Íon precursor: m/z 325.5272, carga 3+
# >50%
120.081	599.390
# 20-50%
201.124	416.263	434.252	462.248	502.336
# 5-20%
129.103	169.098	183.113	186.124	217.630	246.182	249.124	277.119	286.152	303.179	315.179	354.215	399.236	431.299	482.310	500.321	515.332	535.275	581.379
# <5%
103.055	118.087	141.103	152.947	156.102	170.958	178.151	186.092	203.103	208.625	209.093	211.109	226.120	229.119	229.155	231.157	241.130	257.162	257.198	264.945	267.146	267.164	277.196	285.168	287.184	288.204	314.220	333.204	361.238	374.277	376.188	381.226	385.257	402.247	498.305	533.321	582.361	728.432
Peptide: FEVPAGKKV
Probability correct: 99%
Formula: C46H75N11O12
Share of listed intensity explained: 61%
Source protein: Iron-sulfur clusters transporter ABCB7, mitochondrial (ABCB7, O75027)
Location: 493-501
Taxon: Homo sapiens
Neutral mass: 973.560 Da
Residues the ladder does not order: F1-E2
Assigned peaks:
* 118.087 = y1 +V
* 246.182 = y2 +K
* 374.277 = y3 +K
* 431.299 = y4 +G
* 502.336 = y5 +A
* 599.390 = y6 +P
* 277.119 = b2 +FE
* 376.188 = b3 +V
* 229.155 = y2-17
* 582.361 = y6-17
* 249.124 = a2
* 141.103 = internal PA-28
* 169.098 = internal PA
* 186.124 = internal GK
* 201.124 = internal EV-28
* 211.109 = internal EV-18
* 226.120 = internal PAG
* 229.119 = internal EV
* 257.162 = internal AGK
* 257.198 = internal KK
* 314.220 = internal GKK
* 354.215 = internal PAGK
* 385.257 = internal AGKK
* 482.310 = internal PAGKK
* 120.081 = F immonium

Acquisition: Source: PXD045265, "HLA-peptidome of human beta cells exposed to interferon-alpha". The origin of the sample is Homo sapiens. Sample conditions: strain: ECN90 beta-cell line; material: pancreatic beta cells; treatment: interferon-alpha; fraction: odd HPLC fractions pool. Measurement was carried out with no protease digestion. The mass spectrometer was Q Exactive HF.